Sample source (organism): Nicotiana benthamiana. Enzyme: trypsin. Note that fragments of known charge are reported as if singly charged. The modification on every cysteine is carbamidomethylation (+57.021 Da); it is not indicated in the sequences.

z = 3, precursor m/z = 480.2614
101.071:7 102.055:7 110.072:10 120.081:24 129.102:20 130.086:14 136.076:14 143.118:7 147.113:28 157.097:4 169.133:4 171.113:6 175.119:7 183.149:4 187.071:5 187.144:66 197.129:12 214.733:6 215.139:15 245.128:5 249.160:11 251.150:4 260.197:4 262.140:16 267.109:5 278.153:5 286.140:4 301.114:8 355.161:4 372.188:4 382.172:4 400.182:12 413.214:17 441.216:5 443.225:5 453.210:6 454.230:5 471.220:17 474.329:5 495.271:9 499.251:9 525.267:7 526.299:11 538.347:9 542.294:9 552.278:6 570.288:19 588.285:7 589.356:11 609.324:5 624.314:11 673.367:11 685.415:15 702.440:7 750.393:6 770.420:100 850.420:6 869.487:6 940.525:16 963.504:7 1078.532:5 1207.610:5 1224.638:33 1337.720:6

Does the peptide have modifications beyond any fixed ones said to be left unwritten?
None to report.

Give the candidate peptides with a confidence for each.
VGGGEVAVPFLHEK
Confidence: almost certain

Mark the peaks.
y6: 770.42
y1: 147.11
immonium F: 120.08
a2: 129.10
b7: 570.29
y3: 413.21
y8: 940.53
y1-NH3: 130.09
internal VP: 197.13
b5: 400.18
y5: 673.37
y4: 526.30
internal PFLHE: 624.31
immonium H: 110.07
internal PFLH: 495.27
b6: 499.25
a7: 542.29
internal GGGE: 301.11
immonium E: 102.06
internal VA-CO: 143.12
y7: 869.49
internal VA: 171.11
b7-H2O: 552.28
internal GE: 187.07
internal HE: 267.11
internal PF: 245.13
b2: 157.10
a5: 372.19
b5-H2O: 382.17
internal GEV: 286.14
internal LH: 251.15
internal VP-CO: 169.13

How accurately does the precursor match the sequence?
The theoretical m/z is 480.2611, which gives an error of +0.5 ppm.